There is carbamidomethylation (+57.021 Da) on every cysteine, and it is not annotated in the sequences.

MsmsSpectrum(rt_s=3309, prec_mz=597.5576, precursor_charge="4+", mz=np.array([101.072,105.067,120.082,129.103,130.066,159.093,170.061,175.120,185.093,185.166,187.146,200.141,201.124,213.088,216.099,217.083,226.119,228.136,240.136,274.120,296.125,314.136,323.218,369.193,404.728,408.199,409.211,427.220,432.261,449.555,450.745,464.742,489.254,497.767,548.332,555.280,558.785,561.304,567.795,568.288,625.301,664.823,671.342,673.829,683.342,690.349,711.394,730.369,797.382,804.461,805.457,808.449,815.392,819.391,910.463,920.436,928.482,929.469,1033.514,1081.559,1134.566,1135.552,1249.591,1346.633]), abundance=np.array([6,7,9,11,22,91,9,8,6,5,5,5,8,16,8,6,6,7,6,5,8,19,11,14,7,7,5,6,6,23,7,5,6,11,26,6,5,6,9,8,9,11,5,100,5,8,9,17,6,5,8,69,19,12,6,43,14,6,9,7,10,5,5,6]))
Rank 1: EKSEVQNLLPDTITEEEKER
Confidence: 0.99
Also possible: none found
PTMs: none
Chemical formula: C100H167N27O40
Theoretical neutral mass: 2386.1864 Da
Bonds covered: 12 of 19
Protein match: Serine/threonine-protein kinase SMG1 (SMG1, Q96Q15)
Protein positions: 1649-1668
Species: Homo sapiens
Ions assigned:
| m/z | ion |
|---|---|
| 175.120 | y1 |
| 432.261 | y3 |
| 561.304 | y4 |
| 690.349 | y5 |
| 819.391 | y6 |
| 920.436 | y7 |
| 1033.514 | y8 |
| 1134.566 | y9 |
| 567.795 | y9++ |
| 1249.591 | y10 |
| 625.301 | y10++ |
| 1346.633 | y11 |
| 673.829 | y11++ |
| 449.555 | y11+++ |
| 730.369 | y12++ |
| 815.392 | b7 |
| 408.199 | b7++ |
| 928.482 | b8 |
| 464.742 | b8++ |
| 558.785 | y9-H2O++ |
| 664.823 | y11-H2O++ |
| 240.136 | b2-H2O |
| 555.280 | b5-H2O |
| 683.342 | b6-H2O |
| 797.382 | b7-H2O |
| 910.463 | b8-H2O |
| 185.093 | internal PD-CO |
| 200.141 | internal VQ-CO |
| 213.088 | internal PD |
| 217.083 | internal SE |
| 228.136 | internal VQ |
| 296.125 | internal PDT-H2O |
| 314.136 | internal PDT |
| 427.220 | internal LPDT |
| 101.072 | imm. Q |

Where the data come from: Organism(s): Homo sapiens. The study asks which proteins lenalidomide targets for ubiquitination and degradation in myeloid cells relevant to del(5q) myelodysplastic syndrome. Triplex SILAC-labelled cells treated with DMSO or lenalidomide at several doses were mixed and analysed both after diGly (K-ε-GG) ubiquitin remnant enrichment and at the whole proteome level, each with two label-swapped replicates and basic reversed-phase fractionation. Conditions of this sample: extract: whole proteome; method: triplex SILAC (light/medium/heavy), basic reversed-phase fractionation, Q Exactive; silac mix: light DMSO, medium lenalidomide 1 uM, heavy lenalidomide 10 uM; fraction: 15. Cleaved with trypsin. How were the ions fragmented? By HCD.